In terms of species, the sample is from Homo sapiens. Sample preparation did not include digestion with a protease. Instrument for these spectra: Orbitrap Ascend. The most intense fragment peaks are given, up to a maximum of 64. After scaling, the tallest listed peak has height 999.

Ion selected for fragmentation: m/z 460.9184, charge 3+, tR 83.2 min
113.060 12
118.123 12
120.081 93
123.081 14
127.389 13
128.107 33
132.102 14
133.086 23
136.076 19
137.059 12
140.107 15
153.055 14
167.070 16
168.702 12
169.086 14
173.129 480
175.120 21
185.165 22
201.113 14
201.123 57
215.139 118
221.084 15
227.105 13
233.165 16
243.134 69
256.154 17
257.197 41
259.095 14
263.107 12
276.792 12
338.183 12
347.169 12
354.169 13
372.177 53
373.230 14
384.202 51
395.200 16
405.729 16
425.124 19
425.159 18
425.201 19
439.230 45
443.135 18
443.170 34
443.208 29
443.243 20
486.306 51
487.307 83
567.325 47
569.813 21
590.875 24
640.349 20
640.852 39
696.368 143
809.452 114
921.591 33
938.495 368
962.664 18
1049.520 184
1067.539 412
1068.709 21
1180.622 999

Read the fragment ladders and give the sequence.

The precursor ion at m/z 460.9184 carries charge 3+, so its neutral mass is 1379.733 Da.

Reading from the C-terminal end, the y series starts at water plus a proton (19.018):
y1 175.120: +156.102 = R
y2 338.183: +163.063 = Y
y3 439.230: +101.047 = T
y4 567.325: +128.095 = K
y5 696.368: +129.043 = E
y6 809.452: +113.084 = L/I
y7 938.495: +129.043 = E
y8 1067.539: +129.044 = E
y9 1180.622: +113.083 = L/I
Subtract the last y ion from the whole peptide (MH+): 200.12 = a gap that may be L/I + S, or T + V (this step gives no order)

Result: <200.12>LEELEKTYR, incomplete where a mass is shown. I and L are not distinguished.

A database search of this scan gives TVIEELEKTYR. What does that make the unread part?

The gap of 200.12 is TV, calculated 200.116.
The whole peptide comes to 1379.730 Da, against 1379.733 measured.

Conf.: 99%
Peaks accounted for: 136.076 (immonium Y), 173.129 (a2), 175.120 (y1), 201.123 (b2), 215.139 (int(IE-CO)), 243.134 (int(IE)), 338.183 (y2), 354.169 (int(IEE-H2O)), 372.177 (int(IEE)), 439.230 (y3), 567.325 (y4), 640.349 (y10++), 696.368 (y5), 809.452 (y6), 938.495 (y7), 1049.520 (y8-H2O), 1067.539 (y8), 1180.622 (y9)